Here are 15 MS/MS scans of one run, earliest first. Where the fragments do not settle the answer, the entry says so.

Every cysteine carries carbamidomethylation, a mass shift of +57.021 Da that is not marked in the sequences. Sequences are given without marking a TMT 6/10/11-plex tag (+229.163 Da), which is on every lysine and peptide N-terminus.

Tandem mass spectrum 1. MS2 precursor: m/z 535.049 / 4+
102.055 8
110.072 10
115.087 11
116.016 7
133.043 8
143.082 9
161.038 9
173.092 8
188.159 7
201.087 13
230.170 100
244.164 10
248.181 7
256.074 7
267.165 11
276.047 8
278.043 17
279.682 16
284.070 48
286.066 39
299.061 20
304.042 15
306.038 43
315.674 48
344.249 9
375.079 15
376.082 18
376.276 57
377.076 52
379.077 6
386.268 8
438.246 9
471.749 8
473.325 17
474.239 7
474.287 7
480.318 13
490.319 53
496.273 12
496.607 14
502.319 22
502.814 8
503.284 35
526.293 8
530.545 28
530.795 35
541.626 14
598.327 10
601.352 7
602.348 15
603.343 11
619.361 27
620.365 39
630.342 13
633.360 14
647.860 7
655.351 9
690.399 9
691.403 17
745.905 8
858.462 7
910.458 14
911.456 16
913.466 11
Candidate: REN[Deamidated]GRVPRPPDCPK
Confidence in the match: highly likely
Order taken from the database: G4-R5, P7-R8, P9-D11
Fragment ions:
102.055 8 E immonium
110.072 10 ?
115.087 11 ?
116.016 7 ?
133.043 8 C(cam) immonium
143.082 9 ?
161.038 9 ?
173.092 8 ?
188.159 7 ?
201.087 13 ?
230.170 100 whole tag
244.164 10 ?
248.181 7 ?
256.074 7 ?
267.165 11 ?
276.047 8 ?
278.043 17 ?
279.682 16 ?
284.070 48 ?
286.066 39 ?
299.061 20 ?
304.042 15 ?
306.038 43 ?
315.674 48 b3++
344.249 9 ?
375.079 15 ?
376.082 18 ?
376.276 57 y1
377.076 52 ?
379.077 6 ?
386.268 8 b1
438.246 9 ?
471.749 8 y6++
473.325 17 y2
474.239 7 ?
474.287 7 ?
480.318 13 ?
490.319 53 ?
496.273 12 ?
496.607 14 ?
502.319 22 ?
502.814 8 ?
503.284 35 y11+++
526.293 8 ?
530.545 28 prec-H2O++++
530.795 35 prec-NH3++++
541.626 14 y12+++
598.327 10 y8++
601.352 7 ?
602.348 15 a3
603.343 11 ?
619.361 27 ?
620.365 39 ?
630.342 13 b3
633.360 14 y3
647.860 7 y9++
655.351 9 ?
690.399 9 ?
691.403 17 ?
745.905 8 y11-NH3++
858.462 7 ?
910.458 14 ?
911.456 16 ?
913.466 11 ?

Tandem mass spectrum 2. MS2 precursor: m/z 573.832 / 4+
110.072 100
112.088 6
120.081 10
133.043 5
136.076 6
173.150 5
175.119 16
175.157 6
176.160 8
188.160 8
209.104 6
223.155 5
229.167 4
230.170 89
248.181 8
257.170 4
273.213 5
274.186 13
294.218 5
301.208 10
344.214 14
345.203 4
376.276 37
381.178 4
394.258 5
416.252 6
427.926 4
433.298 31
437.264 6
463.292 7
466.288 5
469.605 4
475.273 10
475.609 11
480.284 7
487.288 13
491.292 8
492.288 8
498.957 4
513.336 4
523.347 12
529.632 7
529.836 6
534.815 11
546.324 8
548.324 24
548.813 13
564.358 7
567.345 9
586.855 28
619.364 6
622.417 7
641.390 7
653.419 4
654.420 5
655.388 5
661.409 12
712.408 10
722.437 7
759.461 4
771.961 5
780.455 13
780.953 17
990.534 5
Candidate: KAEITGNHNAHLN[Deamidated]GK
Confidence in the match: highly likely
Source protein: Apolipoprotein B (APOB, A0A8I3S4D1)
Position in protein: 3009-3023
Organism: Canis lupus
Order taken from the database: A2-E3, I4-G6
Fragment ions:
110.072 100 H immonium
112.088 6 ?
120.081 10 ?
133.043 5 ?
136.076 6 ?
173.150 5 ?
175.119 16 ?
175.157 6 ?
176.160 8 ?
188.160 8 ?
209.104 6 ?
223.155 5 ?
229.167 4 ?
230.170 89 whole tag
248.181 8 ?
257.170 4 ?
273.213 5 ?
274.186 13 ?
294.218 5 b1++
301.208 10 ?
344.214 14 ?
345.203 4 ?
376.276 37 y1
381.178 4 ?
394.258 5 b3++
416.252 6 ?
427.926 4 ?
433.298 31 y2
437.264 6 b8+++
463.292 7 ?
466.288 5 ?
469.605 4 ?
475.273 10 b9+++
475.609 11 b9+++ isotope
480.284 7 ?
487.288 13 ?
491.292 8 ?
492.288 8 ?
498.957 4 b10+++
513.336 4 ?
523.347 12 ?
529.632 7 ?
529.836 6 b6++
534.815 11 ?
546.324 8 ?
548.324 24 y3
548.813 13 ?
564.358 7 ?
567.345 9 ?
586.855 28 b7++
619.364 6 ?
622.417 7 ?
641.390 7 ?
653.419 4 ?
654.420 5 ?
655.388 5 b8++
661.409 12 y4
712.408 10 b9++
722.437 7 ?
759.461 4 ?
771.961 5 ?
780.455 13 ?
780.953 17 ?
990.534 5 ?

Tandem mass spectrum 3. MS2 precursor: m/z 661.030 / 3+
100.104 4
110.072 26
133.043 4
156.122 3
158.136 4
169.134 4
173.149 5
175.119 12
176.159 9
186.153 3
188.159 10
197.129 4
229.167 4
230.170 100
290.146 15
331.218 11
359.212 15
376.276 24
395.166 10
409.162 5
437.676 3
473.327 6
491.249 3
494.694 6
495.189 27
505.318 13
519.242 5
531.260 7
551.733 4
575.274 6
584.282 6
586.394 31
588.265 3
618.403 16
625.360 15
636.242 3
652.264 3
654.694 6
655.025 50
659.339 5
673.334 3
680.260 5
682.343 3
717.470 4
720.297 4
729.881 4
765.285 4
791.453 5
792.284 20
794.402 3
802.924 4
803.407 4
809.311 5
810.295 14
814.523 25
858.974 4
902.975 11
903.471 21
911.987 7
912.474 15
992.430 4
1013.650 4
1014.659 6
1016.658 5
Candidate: unknown

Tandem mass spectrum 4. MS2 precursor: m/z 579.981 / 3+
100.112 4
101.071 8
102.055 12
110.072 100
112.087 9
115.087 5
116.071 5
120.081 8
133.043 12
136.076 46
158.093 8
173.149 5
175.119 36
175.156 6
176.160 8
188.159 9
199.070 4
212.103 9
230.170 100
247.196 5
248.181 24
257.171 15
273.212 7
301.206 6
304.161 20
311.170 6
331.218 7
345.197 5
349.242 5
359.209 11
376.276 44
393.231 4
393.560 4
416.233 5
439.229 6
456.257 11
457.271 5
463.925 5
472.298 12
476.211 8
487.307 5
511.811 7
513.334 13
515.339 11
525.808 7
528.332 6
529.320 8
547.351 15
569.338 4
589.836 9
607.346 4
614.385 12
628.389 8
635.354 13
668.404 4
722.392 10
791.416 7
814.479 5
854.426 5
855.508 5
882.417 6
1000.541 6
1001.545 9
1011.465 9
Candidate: ELYSCEITHK
Confidence in the match: almost certain
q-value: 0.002
Order taken from the database: none
Fragment ions:
100.112 4 ?
101.071 8 ?
102.055 12 E immonium
110.072 100 H immonium
112.087 9 ?
115.087 5 ?
116.071 5 ?
120.081 8 ?
133.043 12 C(cam) immonium
136.076 46 Y immonium
158.093 8 ?
173.149 5 ?
175.119 36 ?
175.156 6 ?
176.160 8 ?
188.159 9 ?
199.070 4 ?
212.103 9 ?
230.170 100 whole tag
247.196 5 ?
248.181 24 ?
257.171 15 y2++
273.212 7 ?
301.206 6 ?
304.161 20 ?
311.170 6 ?
331.218 7 a1
345.197 5 ?
349.242 5 ?
359.209 11 b1
376.276 44 y1
393.231 4 ?
393.560 4 ?
416.233 5 ?
439.229 6 ?
456.257 11 ?
457.271 5 ?
463.925 5 ?
472.298 12 b2
476.211 8 ?
487.307 5 ?
511.811 7 ?
513.334 13 y2
515.339 11 ?
525.808 7 ?
528.332 6 ?
529.320 8 ?
547.351 15 ?
569.338 4 ?
589.836 9 ?
607.346 4 ?
614.385 12 y3
628.389 8 ?
635.354 13 b3
668.404 4 ?
722.392 10 b4
791.416 7 ?
814.479 5 ?
854.426 5 a5
855.508 5 ?
882.417 6 b5
1000.541 6 ?
1001.545 9 ?
1011.465 9 b6

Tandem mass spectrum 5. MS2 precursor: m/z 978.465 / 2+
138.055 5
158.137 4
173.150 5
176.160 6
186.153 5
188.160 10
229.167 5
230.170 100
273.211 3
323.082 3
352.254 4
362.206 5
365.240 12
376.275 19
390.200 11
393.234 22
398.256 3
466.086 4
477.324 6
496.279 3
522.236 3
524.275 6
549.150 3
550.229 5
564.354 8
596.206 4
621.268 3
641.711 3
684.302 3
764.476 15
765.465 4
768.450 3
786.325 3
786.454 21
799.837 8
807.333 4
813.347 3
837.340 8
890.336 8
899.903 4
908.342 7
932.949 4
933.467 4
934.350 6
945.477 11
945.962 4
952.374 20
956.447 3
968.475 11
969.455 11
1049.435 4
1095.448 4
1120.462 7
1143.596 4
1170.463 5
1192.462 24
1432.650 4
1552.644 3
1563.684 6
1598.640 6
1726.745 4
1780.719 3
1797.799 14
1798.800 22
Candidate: YMCENQDSISTK with a sodium ion in place of a proton (+21.982 Da); the site is not settled
Confidence in the match: highly likely
Source protein: Albumin (ALB, P49822)
Position in protein: 287-298
Organism: Canis lupus
Fragment ions:
138.055 5 ?
158.137 4 ?
173.150 5 ?
176.160 6 ?
186.153 5 ?
188.160 10 ?
229.167 5 ?
230.170 100 whole tag
273.211 3 ?
323.082 3 ?
352.254 4 ?
362.206 5 ?
365.240 12 a1
376.275 19 y1
390.200 11 ?
393.234 22 b1
398.256 3 ?
466.086 4 ?
477.324 6 y2
496.279 3 a2
522.236 3 ?
524.275 6 b2
549.150 3 ?
550.229 5 ?
564.354 8 y3
596.206 4 ?
621.268 3 ?
641.711 3 ?
684.302 3 b3
764.476 15 y5
765.465 4 ?
768.450 3 ?
786.325 3 ?
786.454 21 ?
799.837 8 ?
807.333 4 ?
813.347 3 b4
837.340 8 ?
890.336 8 ?
899.903 4 ?
908.342 7 ?
932.949 4 ?
933.467 4 ?
934.350 6 ?
945.477 11 ?
945.962 4 ?
952.374 20 ?
956.447 3 ?
968.475 11 ?
969.455 11 prec-H2O++
1049.435 4 ?
1095.448 4 ?
1120.462 7 ?
1143.596 4 y8
1170.463 5 ?
1192.462 24 b7
1432.650 4 y10
1552.644 3 ?
1563.684 6 y11
1598.640 6 ?
1726.745 4 ?
1780.719 3 ?
1797.799 14 ?
1798.800 22 ?

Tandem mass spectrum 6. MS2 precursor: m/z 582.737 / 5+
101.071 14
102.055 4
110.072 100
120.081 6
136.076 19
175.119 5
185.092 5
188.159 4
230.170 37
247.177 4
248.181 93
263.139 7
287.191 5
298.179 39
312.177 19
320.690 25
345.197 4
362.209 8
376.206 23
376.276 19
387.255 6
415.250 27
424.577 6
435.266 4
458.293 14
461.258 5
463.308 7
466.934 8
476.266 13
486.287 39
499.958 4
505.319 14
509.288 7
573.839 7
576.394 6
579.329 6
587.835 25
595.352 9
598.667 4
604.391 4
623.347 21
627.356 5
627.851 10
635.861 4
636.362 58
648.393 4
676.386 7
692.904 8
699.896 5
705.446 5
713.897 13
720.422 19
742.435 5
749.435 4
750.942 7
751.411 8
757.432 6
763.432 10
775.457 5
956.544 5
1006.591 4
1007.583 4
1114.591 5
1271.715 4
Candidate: ARGQAHQPSVYVLPPSREELSK as its M+2 isotope
Confidence in the match: more likely than not
Fragment ions:
101.071 14 Q immonium
102.055 4 E immonium
110.072 100 H immonium
120.081 6 ?
136.076 19 Y immonium
175.119 5 ?
185.092 5 ?
188.159 4 ?
230.170 37 whole tag
247.177 4 ?
248.181 93 ?
263.139 7 ?
287.191 5 ?
298.179 39 ?
312.177 19 ?
320.690 25 ?
345.197 4 ?
362.209 8 internal VYV
376.206 23 ?
376.276 19 y1
387.255 6 ?
415.250 27 ?
424.577 6 y9+++
435.266 4 ?
458.293 14 ?
461.258 5 ?
463.308 7 y2
466.934 8 ?
476.266 13 ?
486.287 39 ?
499.958 4 ?
505.319 14 ?
509.288 7 ?
573.839 7 ?
576.394 6 y3
579.329 6 ?
587.835 25 y8++
595.352 9 ?
598.667 4 ?
604.391 4 ?
623.347 21 ?
627.356 5 y9-H2O++
627.851 10 y9-NH3++
635.861 4 ?
636.362 58 y9++
648.393 4 ?
676.386 7 ?
692.904 8 y10++
699.896 5 ?
705.446 5 ?
713.897 13 ?
720.422 19 ?
742.435 5 y11++
749.435 4 ?
750.942 7 ?
751.411 8 ?
757.432 6 ?
763.432 10 ?
775.457 5 ?
956.544 5 y15-H2O++
1006.591 4 ?
1007.583 4 ?
1114.591 5 ?
1271.715 4 y9

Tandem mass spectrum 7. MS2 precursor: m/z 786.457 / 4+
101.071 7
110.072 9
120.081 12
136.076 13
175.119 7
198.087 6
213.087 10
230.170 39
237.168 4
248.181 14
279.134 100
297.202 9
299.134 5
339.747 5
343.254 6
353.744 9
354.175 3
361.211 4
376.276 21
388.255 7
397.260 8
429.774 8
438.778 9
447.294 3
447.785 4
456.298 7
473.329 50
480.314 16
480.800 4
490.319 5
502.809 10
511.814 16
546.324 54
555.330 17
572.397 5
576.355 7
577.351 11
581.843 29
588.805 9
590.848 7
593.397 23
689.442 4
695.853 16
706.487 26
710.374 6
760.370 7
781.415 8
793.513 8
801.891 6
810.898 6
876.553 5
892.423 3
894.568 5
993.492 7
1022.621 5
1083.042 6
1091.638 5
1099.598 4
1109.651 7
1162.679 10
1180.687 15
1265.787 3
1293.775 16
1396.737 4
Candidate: unassigned

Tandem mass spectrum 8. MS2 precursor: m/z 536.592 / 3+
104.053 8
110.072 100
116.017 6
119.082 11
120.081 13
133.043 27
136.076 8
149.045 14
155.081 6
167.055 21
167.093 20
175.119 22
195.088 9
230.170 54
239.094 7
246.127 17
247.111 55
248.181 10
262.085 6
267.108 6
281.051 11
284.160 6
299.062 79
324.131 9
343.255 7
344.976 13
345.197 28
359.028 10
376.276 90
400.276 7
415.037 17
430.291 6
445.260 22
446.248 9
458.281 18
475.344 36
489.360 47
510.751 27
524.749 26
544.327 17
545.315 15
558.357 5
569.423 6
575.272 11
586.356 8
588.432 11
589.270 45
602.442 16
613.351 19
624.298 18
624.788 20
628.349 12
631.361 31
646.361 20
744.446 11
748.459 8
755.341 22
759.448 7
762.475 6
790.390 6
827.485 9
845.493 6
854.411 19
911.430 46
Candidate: FSCMVGHEALPM
Confidence in the match: almost certain
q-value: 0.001
Order taken from the database: F1-C3, P11-M12
Fragment ions:
104.053 8 M immonium
110.072 100 H immonium
116.017 6 ?
119.082 11 ?
120.081 13 F immonium
133.043 27 C(cam) immonium
136.076 8 ?
149.045 14 ?
155.081 6 ?
167.055 21 ?
167.093 20 ?
175.119 22 ?
195.088 9 ?
230.170 54 whole tag
239.094 7 ?
246.127 17 ?
247.111 55 y2
248.181 10 ?
262.085 6 ?
267.108 6 ?
281.051 11 ?
284.160 6 ?
299.062 79 ?
324.131 9 internal GHE
343.255 7 ?
344.976 13 ?
345.197 28 ?
359.028 10 ?
376.276 90 ?
400.276 7 ?
415.037 17 ?
430.291 6 ?
445.260 22 ?
446.248 9 ?
458.281 18 ?
475.344 36 ?
489.360 47 ?
510.751 27 ?
524.749 26 b7++
544.327 17 ?
545.315 15 ?
558.357 5 ?
569.423 6 ?
575.272 11 ?
586.356 8 ?
588.432 11 ?
589.270 45 b8++
602.442 16 ?
613.351 19 ?
624.298 18 b3
624.788 20 b9++
628.349 12 ?
631.361 31 ?
646.361 20 ?
744.446 11 ?
748.459 8 ?
755.341 22 b4
759.448 7 ?
762.475 6 ?
790.390 6 ?
827.485 9 ?
845.493 6 ?
854.411 19 b5
911.430 46 b6

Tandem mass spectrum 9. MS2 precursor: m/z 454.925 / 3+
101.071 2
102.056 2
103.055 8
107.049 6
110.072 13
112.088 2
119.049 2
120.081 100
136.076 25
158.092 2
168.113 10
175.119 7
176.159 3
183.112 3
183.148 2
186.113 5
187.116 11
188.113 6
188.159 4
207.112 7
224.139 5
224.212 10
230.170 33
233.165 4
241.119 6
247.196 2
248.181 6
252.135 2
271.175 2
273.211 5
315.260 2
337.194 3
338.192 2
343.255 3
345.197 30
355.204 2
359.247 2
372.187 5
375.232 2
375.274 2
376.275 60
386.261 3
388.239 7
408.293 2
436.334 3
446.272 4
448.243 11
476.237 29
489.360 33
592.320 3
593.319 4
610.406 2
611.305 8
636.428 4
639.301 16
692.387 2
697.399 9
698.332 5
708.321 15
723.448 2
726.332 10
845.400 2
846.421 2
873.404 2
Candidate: DMYSFLK as its M+1 isotope
Confidence in the match: almost certain
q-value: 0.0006
Source protein: Alpha-2-macroglobulin (A2M, A0A8C0PDB0)
Position in protein: 667-673
Organism: Canis lupus
Order taken from the database: none
Fragment ions:
101.071 2 ?
102.056 2 ?
103.055 8 ?
107.049 6 ?
110.072 13 ?
112.088 2 ?
119.049 2 ?
120.081 100 F immonium
136.076 25 Y immonium
158.092 2 ?
168.113 10 ?
175.119 7 ?
176.159 3 ?
183.112 3 ?
183.148 2 ?
186.113 5 ?
187.116 11 ?
188.113 6 ?
188.159 4 ?
207.112 7 ?
224.139 5 ?
224.212 10 ?
230.170 33 whole tag
233.165 4 ?
241.119 6 ?
247.196 2 ?
248.181 6 ?
252.135 2 ?
271.175 2 ?
273.211 5 ?
315.260 2 ?
337.194 3 ?
338.192 2 ?
343.255 3 ?
345.197 30 b1
355.204 2 ?
359.247 2 y1-NH3
372.187 5 ?
375.232 2 ?
375.274 2 ?
376.275 60 y1
386.261 3 ?
388.239 7 ?
408.293 2 ?
436.334 3 ?
446.272 4 ?
448.243 11 a2
476.237 29 b2
489.360 33 y2
592.320 3 ?
593.319 4 ?
610.406 2 ?
611.305 8 a3
636.428 4 y3
639.301 16 b3
692.387 2 ?
697.399 9 ?
698.332 5 a4
708.321 15 b4-H2O
723.448 2 ?
726.332 10 b4
845.400 2 a5
846.421 2 ?
873.404 2 b5

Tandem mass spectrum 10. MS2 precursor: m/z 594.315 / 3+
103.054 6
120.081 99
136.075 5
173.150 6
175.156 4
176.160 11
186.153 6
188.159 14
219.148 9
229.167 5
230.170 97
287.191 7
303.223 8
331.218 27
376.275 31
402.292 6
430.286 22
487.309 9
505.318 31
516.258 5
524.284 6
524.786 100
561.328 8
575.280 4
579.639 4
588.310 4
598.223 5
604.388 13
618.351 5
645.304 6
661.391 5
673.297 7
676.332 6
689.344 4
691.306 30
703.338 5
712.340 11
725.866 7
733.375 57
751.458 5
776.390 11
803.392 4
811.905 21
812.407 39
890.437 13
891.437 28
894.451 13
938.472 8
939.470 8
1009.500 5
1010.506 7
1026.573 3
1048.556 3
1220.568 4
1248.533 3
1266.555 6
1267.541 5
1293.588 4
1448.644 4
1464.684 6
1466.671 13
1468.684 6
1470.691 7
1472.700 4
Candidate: not identified

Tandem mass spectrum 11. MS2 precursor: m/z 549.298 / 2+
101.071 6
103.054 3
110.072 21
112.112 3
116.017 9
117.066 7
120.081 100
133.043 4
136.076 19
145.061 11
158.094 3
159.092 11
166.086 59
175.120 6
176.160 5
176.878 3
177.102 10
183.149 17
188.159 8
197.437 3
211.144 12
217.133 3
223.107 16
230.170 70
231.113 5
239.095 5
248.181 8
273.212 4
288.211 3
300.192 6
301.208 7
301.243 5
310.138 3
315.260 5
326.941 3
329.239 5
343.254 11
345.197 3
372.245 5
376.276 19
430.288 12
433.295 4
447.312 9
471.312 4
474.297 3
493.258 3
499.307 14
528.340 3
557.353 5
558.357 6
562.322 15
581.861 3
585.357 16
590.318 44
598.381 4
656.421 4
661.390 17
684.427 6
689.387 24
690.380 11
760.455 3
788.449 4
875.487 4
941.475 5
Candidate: LSCVVSGF
Confidence in the match: almost certain
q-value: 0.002
Order taken from the database: none
Fragment ions:
101.071 6 ?
103.054 3 ?
110.072 21 ?
112.112 3 ?
116.017 9 ?
117.066 7 internal SG-CO
120.081 100 F immonium
133.043 4 C(cam) immonium
136.076 19 ?
145.061 11 internal SG
158.094 3 ?
159.092 11 ?
166.086 59 y1
175.120 6 ?
176.160 5 ?
176.878 3 ?
177.102 10 ?
183.149 17 ?
188.159 8 ?
197.437 3 ?
211.144 12 ?
217.133 3 ?
223.107 16 y2
230.170 70 whole tag
231.113 5 ?
239.095 5 ?
248.181 8 ?
273.212 4 ?
288.211 3 ?
300.192 6 ?
301.208 7 ?
301.243 5 ?
310.138 3 y3
315.260 5 a1
326.941 3 ?
329.239 5 ?
343.254 11 b1
345.197 3 ?
372.245 5 ?
376.276 19 ?
430.288 12 b2
433.295 4 ?
447.312 9 ?
471.312 4 ?
474.297 3 ?
493.258 3 ?
499.307 14 ?
528.340 3 ?
557.353 5 ?
558.357 6 ?
562.322 15 a3
581.861 3 ?
585.357 16 ?
590.318 44 b3
598.381 4 ?
656.421 4 ?
661.390 17 a4
684.427 6 ?
689.387 24 b4
690.380 11 ?
760.455 3 a5
788.449 4 b5
875.487 4 b6
941.475 5 ?

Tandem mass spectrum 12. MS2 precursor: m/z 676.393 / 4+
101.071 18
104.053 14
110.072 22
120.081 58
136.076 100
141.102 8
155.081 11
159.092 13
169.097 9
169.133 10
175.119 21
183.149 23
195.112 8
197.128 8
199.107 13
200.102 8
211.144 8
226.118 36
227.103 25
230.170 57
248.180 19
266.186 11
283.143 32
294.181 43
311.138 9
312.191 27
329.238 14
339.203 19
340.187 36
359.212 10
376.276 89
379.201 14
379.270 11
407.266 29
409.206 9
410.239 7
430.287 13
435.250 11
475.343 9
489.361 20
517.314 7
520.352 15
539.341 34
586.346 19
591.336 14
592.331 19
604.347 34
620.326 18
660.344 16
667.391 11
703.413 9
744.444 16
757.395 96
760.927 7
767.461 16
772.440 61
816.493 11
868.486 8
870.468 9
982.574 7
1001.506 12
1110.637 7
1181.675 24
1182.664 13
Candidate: VTSSPAPIQAPPVILMLPGQSVNR as its M+1 isotope
Confidence in the match: highly likely
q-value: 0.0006
Source protein: Inter-alpha-trypsin inhibitor heavy chain 4 (ITIH4, A0A8C0M760)
Position in protein: 778-801
Organism: Canis lupus
Order taken from the database: P5-A6, P7-I8, P11-L15, G19-N23
Fragment ions:
101.071 18 Q immonium
104.053 14 M immonium
110.072 22 ?
120.081 58 ?
136.076 100 ?
141.102 8 ?
155.081 11 ?
159.092 13 ?
169.097 9 ?
169.133 10 ?
175.119 21 y1
183.149 23 ?
195.112 8 ?
197.128 8 ?
199.107 13 ?
200.102 8 ?
211.144 8 ?
226.118 36 ?
227.103 25 ?
230.170 57 whole tag
248.180 19 ?
266.186 11 ?
283.143 32 ?
294.181 43 internal PPV
311.138 9 ?
312.191 27 ?
329.238 14 b1
339.203 19 internal PIQ
340.187 36 ?
359.212 10 ?
376.276 89 ?
379.201 14 y7++
379.270 11 ?
407.266 29 internal PPVI
409.206 9 ?
410.239 7 internal APIQ
430.287 13 b2
435.250 11 ?
475.343 9 ?
489.361 20 ?
517.314 7 b3
520.352 15 internal PPVIL
539.341 34 ?
586.346 19 b4-H2O
591.336 14 ?
592.331 19 ?
604.347 34 b4
620.326 18 ?
660.344 16 y6
667.391 11 ?
703.413 9 y13-H2O++
744.444 16 a6
757.395 96 y7
760.927 7 y14++
767.461 16 ?
772.440 61 b6
816.493 11 ?
868.486 8 ?
870.468 9 y8
982.574 7 b8
1001.506 12 y9
1110.637 7 b9
1181.675 24 b10
1182.664 13 ?

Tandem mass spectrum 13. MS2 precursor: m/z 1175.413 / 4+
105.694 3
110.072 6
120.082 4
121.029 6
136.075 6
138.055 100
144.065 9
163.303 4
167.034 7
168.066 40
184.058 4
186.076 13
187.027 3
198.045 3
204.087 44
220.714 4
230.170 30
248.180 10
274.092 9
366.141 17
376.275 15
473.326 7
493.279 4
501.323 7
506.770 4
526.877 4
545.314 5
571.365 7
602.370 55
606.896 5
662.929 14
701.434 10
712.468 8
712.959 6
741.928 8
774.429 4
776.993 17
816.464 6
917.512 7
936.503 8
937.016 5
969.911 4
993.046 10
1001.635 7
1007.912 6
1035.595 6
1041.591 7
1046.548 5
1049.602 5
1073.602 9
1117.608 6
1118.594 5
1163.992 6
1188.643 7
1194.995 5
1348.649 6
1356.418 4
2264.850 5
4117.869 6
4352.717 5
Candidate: DTVVKPLLVEPEGIEKEETLNTLLCAAETDVPEK as its M+2 isotope
Confidence in the match: highly likely
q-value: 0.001
Source protein: Pregnancy zone protein-like (LOC611458, A0A8I3PX48)
Position in protein: 900-933
Organism: Canis lupus
Order taken from the database: D1-V3, V4-K5, P6-L8, P11-L20, P32-E33
Fragment ions:
105.694 3 ?
110.072 6 ?
120.082 4 ?
121.029 6 ?
136.075 6 ?
138.055 100 ?
144.065 9 ?
163.303 4 ?
167.034 7 ?
168.066 40 ?
184.058 4 ?
186.076 13 ?
187.027 3 ?
198.045 3 ?
204.087 44 ?
220.714 4 ?
230.170 30 whole tag
248.180 10 ?
274.092 9 ?
366.141 17 ?
376.275 15 y1
473.326 7 ?
493.279 4 ?
501.323 7 b5++
506.770 4 ?
526.877 4 ?
545.314 5 b3
571.365 7 ?
602.370 55 y3
606.896 5 ?
662.929 14 b8++
701.434 10 y4
712.468 8 b9++
712.959 6 ?
741.928 8 ?
774.429 4 ?
776.993 17 b10++
816.464 6 y5
917.512 7 y6
936.503 8 ?
937.016 5 ?
969.911 4 b20+++
993.046 10 ?
1001.635 7 b5
1007.912 6 b21+++
1035.595 6 ?
1041.591 7 b22+++
1046.548 5 y7
1049.602 5 ?
1073.602 9 ?
1117.608 6 y8
1118.594 5 ?
1163.992 6 ?
1188.643 7 y9
1194.995 5 ?
1348.649 6 y10
1356.418 4 ?
2264.850 5 ?
4117.869 6 ?
4352.717 5 ?

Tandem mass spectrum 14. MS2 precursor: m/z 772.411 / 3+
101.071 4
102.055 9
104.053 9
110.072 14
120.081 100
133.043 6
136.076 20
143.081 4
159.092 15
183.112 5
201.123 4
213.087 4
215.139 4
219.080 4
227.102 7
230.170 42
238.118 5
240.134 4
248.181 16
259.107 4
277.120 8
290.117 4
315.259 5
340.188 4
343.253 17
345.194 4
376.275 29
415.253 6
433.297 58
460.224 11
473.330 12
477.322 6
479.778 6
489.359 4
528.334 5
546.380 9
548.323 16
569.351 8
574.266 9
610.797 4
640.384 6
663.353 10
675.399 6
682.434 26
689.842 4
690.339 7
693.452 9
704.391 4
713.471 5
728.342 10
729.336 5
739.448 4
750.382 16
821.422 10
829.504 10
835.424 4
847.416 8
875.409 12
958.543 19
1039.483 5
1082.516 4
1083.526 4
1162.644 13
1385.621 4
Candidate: IPEIFEFGISMASDN[Deamidated]GK as its M+1 isotope
Confidence in the match: highly likely
Source protein: Complement component C8 beta chain (C8B, A0A8C0LYP7)
Position in protein: 260-276
Organism: Canis lupus
Order taken from the database: P2-E3, F7-G8, S10-M11
Fragment ions:
101.071 4 ?
102.055 9 E immonium
104.053 9 M immonium
110.072 14 ?
120.081 100 F immonium
133.043 6 ?
136.076 20 ?
143.081 4 ?
159.092 15 ?
183.112 5 internal IS-H2O
201.123 4 internal IS
213.087 4 ?
215.139 4 ?
219.080 4 internal SM
227.102 7 internal PE
230.170 42 whole tag
238.118 5 ?
240.134 4 ?
248.181 16 ?
259.107 4 internal FE-H2O
277.120 8 internal FE
290.117 4 internal SMA
315.259 5 a1
340.188 4 internal PEI
343.253 17 b1
345.194 4 ?
376.275 29 y1
415.253 6 ?
433.297 58 y2
460.224 11 ?
473.330 12 ?
477.322 6 ?
479.778 6 ?
489.359 4 ?
528.334 5 ?
546.380 9 ?
548.323 16 y3
569.351 8 b3
574.266 9 ?
610.797 4 ?
640.384 6 ?
663.353 10 y4
675.399 6 ?
682.434 26 b4
689.842 4 ?
690.339 7 ?
693.452 9 ?
704.391 4 ?
713.471 5 ?
728.342 10 ?
729.336 5 ?
739.448 4 ?
750.382 16 y5
821.422 10 y6
829.504 10 b5
835.424 4 ?
847.416 8 ?
875.409 12 ?
958.543 19 b6
1039.483 5 y8
1082.516 4 ?
1083.526 4 ?
1162.644 13 b8
1385.621 4 ?

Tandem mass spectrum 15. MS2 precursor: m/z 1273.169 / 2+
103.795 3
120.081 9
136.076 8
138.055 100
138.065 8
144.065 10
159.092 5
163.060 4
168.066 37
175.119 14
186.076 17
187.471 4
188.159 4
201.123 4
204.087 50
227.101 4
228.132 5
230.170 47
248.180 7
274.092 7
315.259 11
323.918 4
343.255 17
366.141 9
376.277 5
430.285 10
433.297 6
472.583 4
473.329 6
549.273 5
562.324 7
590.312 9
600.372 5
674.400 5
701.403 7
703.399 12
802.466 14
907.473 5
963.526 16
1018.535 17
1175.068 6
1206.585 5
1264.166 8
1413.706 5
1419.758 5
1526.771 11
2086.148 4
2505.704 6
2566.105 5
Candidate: LSCLVTDLATYDSLTISWTR as its M+1 isotope
Confidence in the match: almost certain
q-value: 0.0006
Order taken from the database: T6-D7, A9-D12, S13-I16, S17-T19
Fragment ions:
103.795 3 ?
120.081 9 ?
136.076 8 Y immonium
138.055 100 ?
138.065 8 ?
144.065 10 ?
159.092 5 W immonium
163.060 4 ?
168.066 37 ?
175.119 14 y1
186.076 17 ?
187.471 4 ?
188.159 4 ?
201.123 4 ?
204.087 50 ?
227.101 4 ?
228.132 5 ?
230.170 47 whole tag
248.180 7 ?
274.092 7 ?
315.259 11 a1
323.918 4 ?
343.255 17 b1
366.141 9 ?
376.277 5 ?
430.285 10 b2
433.297 6 ?
472.583 4 ?
473.329 6 ?
549.273 5 y4
562.324 7 a3
590.312 9 b3
600.372 5 ?
674.400 5 ?
701.403 7 ?
703.399 12 b4
802.466 14 b5
907.473 5 ?
963.526 16 y8
1018.535 17 b7
1175.068 6 ?
1206.585 5 ?
1264.166 8 prec-NH3++
1413.706 5 y12
1419.758 5 ?
1526.771 11 y13
2086.148 4 ?
2505.704 6 ?
2566.105 5 ?

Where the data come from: Source organism: Canis lupus familiaris. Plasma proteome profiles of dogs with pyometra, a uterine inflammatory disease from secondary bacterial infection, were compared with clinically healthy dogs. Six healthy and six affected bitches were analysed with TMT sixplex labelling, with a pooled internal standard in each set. Lithium-heparin plasma; BCA, reduction (DTT), alkylation (IAA), acetone precipitation, trypsin digestion; TMT sixplex labelling with pooled internal standard at 126; nanoLC C18 50 cm, 120 min gradient; Q Exactive Plus DDA Top8 positive mode, HCD. Peptides were produced with trypsin as the protease. The measurements were made on Q Exactive Plus.